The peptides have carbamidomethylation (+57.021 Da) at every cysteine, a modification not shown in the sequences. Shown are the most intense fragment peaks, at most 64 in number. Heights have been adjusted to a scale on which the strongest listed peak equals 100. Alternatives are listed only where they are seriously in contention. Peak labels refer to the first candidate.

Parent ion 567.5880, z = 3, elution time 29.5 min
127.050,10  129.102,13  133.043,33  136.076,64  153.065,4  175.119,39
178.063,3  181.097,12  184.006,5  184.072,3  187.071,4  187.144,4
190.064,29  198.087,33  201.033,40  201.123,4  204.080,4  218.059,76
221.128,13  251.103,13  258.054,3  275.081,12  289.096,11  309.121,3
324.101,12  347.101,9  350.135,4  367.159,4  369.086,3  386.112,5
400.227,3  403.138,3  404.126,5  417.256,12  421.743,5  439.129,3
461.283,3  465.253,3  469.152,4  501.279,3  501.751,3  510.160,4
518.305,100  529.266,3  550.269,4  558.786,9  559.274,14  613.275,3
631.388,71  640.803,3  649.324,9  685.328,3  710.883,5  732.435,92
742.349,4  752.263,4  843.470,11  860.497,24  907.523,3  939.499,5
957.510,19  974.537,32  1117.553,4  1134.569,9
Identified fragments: 175.119: y1; 417.256: y2; 518.305: y3; 631.388: y4; 732.435: y5; 860.497: y6; 974.537: y7; 1134.569: y8; 649.324: y9²⁺; 742.349: y11²⁺; 218.059: b2; 289.096: b3; 404.126: b4; 400.227: y2-NH3; 501.279: y3-NH3; 843.470: y6-NH3; 421.743: y6-H2O²⁺; 957.510: y7-NH3; 558.786: y8-H2O²⁺; 559.274: y8-NH3²⁺; 640.803: y9-NH3²⁺; 386.112: b4-H2O; 190.064: a2; 187.071: int(AD); 275.081: int(CN); 324.101: int(YC); 347.101: int(CAD); 350.135: int(ADY); 403.138: int(CNQ); 439.129: int(DYC); 133.043: immonium C(cam); 136.076: immonium Y
Putative peptide: GCADYCNQTITK[GG]R
Estimated probability: 99%
Modified residues: a diglycine remnant of ubiquitin on K12
Chemical formula: C67H109N23O25S2
Theoretical neutral mass: 1699.7406 Da
Precursor error: +0.9 ppm
Intensity explained: 77%
Cleavages seen: 11 of 12
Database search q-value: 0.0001
Protein: Stabilin-1 (Stab1, Q8R4Y4)
Location: 707-719
Order not fixed by the main ion series: G1-C2

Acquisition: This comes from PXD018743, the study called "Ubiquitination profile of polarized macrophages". The sample was taken from Mus musculus. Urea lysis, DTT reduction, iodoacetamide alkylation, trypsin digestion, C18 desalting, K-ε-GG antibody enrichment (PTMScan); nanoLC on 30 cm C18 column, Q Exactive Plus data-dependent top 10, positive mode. Conditions of this sample: material: macrophages; treatment: vehicle (PBS); extract: K-ε-GG ubiquitin remnant peptide enrichment. Proteins were subjected to digestion with trypsin. MS2 fragmentation method: HCD.